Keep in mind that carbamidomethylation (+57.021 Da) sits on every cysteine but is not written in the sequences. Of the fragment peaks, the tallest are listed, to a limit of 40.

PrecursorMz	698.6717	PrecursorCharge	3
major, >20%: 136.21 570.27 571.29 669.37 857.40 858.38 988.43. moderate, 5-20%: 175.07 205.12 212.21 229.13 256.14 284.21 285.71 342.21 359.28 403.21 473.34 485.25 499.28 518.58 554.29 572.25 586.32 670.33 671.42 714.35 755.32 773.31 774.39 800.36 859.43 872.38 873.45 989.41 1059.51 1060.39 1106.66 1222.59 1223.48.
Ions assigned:
359.28: y3
473.34: y4
570.27: y5
285.71: y5++
669.37: y6
800.36: y7
857.40: y8
988.43: y9
1059.51: y10
1222.59: y11
403.21: b4
773.31: b8
872.38: b9
1106.66: b11
342.21: y3-NH3
256.14: b3-H2O
755.32: b8-H2O
175.07: y1 or b2
136.21: imm(Y)
571.29: y5 isotope
774.39: b8 isotope
858.38: y8 isotope
989.41: y9 isotope
1060.39: y10 isotope
Interpretation: SSVEIDAAVYAMGMVPNPSR
P(correct): 0.99
PTMs: none | Molecular formula: C89H144N24O30S2 | Cleavages seen: 11 of 19 | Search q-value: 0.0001 | Organism: Danio rerio | Measured neutral mass: 2092.993 Da

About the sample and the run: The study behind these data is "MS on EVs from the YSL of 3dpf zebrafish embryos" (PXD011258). The sample originates from Danio rerio. The sample: material: extracellular vesicles. Peptides were produced with trypsin as the protease. The fragmentation method was HCD, and the measurements were made on LTQ Orbitrap. Low-resolution MS/MS; allow 0.5 m/z on fragment masses.